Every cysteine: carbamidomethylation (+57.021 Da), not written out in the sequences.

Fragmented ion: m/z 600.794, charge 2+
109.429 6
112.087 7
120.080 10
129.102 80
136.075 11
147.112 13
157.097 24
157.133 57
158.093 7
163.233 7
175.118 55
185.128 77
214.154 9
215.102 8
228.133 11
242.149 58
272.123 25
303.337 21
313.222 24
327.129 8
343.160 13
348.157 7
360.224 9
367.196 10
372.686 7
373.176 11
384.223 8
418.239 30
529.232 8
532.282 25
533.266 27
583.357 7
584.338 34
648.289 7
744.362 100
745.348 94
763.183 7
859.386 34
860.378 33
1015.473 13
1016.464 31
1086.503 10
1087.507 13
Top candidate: LAGVDPDN(deam)GSVR - probable, 95%
Theoretical neutral mass: 1199.5782 Da
Explained intensity: 64%
Measured neutral mass: 1199.573 Da
What each peak is: immonium R-NH3 = 112.087, int GV-CO = 129.102, int GV = 157.097, a2 = 157.133, y1-NH3 = 158.093, y1 = 175.118, b2 = 185.128, a3 = 214.154, int VD = 215.102, int AGV = 228.133, b3 = 242.149, int GVD = 272.123, int AGVD = 343.160, y7++ = 373.176, y4 = 418.239, y5 = 533.266, y6 = 648.289, y7 = 745.348, y8 = 860.378, y10 = 1016.464, y11 = 1087.507

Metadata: The protease used was trypsin. The instrument was Q Exactive HF.